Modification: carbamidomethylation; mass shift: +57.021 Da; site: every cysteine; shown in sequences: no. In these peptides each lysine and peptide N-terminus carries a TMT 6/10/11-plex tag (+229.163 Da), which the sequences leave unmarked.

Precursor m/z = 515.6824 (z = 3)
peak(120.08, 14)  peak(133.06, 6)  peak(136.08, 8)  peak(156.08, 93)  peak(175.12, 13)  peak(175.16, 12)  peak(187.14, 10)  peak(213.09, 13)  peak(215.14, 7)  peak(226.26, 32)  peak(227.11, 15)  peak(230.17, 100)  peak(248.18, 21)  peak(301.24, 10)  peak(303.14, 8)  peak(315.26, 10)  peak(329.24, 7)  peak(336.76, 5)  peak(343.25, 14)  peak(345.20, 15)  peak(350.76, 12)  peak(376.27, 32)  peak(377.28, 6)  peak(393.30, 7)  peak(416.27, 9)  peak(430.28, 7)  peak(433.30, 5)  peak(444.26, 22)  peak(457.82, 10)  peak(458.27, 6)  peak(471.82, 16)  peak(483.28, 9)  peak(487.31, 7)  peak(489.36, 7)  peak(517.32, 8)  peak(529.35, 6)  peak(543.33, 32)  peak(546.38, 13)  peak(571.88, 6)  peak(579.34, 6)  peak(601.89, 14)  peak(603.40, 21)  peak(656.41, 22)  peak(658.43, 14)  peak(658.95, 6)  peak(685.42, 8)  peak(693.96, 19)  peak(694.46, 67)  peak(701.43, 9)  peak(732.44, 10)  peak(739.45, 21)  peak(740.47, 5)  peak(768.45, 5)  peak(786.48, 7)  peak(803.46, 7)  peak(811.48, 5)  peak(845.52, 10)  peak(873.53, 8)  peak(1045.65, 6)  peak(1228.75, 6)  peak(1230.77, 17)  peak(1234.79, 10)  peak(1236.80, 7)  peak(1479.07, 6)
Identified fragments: 376.27 y1 +K, 489.36 y2 +I, 546.38 y3 +G, 603.40 y4 +G, 732.44 y5 +E, 845.52 y6 +L, 601.89 y7++ +K, 343.25 b1 +I, 350.76 b2++ +K, 471.82 b4++ +LE, 529.35 y3-NH3, 315.26 a1, 230.17 cleaved tag
ID: IKLEGGIK
ID confidence: high
Modifications: only the fixed ones | Calculated monoisotopic mass: 1544.0270 Da | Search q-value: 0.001 | Organism: Homo sapiens | Residues whose order the peaks leave open: none

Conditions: Sample source (organism): Homo sapiens. The sample: strain: SaOS-2; material: osteosarcoma cells; tmt mix: MST4 overexpression and empty vector control, three replicates each. For digestion, trypsin was used. Which instrument and fragmentation? Orbitrap Fusion and HCD.